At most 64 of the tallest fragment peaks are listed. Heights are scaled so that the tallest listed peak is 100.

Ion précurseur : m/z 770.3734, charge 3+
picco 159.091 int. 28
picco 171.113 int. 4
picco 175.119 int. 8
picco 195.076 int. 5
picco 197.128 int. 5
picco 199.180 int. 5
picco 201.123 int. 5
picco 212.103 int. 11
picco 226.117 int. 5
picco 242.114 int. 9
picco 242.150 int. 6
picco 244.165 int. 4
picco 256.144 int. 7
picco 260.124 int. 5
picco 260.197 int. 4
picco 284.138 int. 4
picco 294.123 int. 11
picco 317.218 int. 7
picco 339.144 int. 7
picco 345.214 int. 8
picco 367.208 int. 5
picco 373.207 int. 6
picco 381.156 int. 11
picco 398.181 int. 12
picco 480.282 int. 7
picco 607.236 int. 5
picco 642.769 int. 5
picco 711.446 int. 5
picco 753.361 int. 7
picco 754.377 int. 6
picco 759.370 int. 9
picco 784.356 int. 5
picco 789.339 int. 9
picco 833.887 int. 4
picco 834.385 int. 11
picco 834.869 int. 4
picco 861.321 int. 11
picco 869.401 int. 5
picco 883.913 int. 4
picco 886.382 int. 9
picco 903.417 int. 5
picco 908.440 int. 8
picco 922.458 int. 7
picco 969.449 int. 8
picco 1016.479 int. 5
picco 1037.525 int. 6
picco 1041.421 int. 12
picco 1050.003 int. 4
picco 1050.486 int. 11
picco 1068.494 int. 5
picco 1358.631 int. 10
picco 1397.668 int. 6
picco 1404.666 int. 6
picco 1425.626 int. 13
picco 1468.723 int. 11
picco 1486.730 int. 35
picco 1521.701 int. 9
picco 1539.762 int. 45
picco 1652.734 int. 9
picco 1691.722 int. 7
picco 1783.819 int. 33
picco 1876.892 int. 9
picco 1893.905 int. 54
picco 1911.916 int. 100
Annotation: 260.197 y2; 317.218 y3; 480.282 y4; 1911.916 y17; 212.103 b2; 398.181 b3; 861.321 b7; 607.236 b11++; 1425.626 b13; 833.887 b15++; 754.377 y6-NH3; 1893.905 y17-H2O; 195.076 b2-NH3; 381.156 b3-NH3; 171.113 internal GL; 242.150 internal LQ; 256.144 internal PW-CO; 284.138 internal PW; 159.091 imm. W
Match: NPWPNVDAHSGVLLQYYGLK, carrying a calcium ion in place of two protons (+37.947 Da) at an undetermined site
Estimated probability: 40%
Runners-up: none close

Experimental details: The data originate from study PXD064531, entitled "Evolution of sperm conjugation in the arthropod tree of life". Recorded for this sample: organism: Cuerna striata; material: spermatostyles (pooled from several males); extract: SDS-PAGE gel slice, in-gel tryptic digest; fraction: gel slice 2. The digesting enzyme was trypsin. The instrument in this experiment was Orbitrap Fusion Lumos.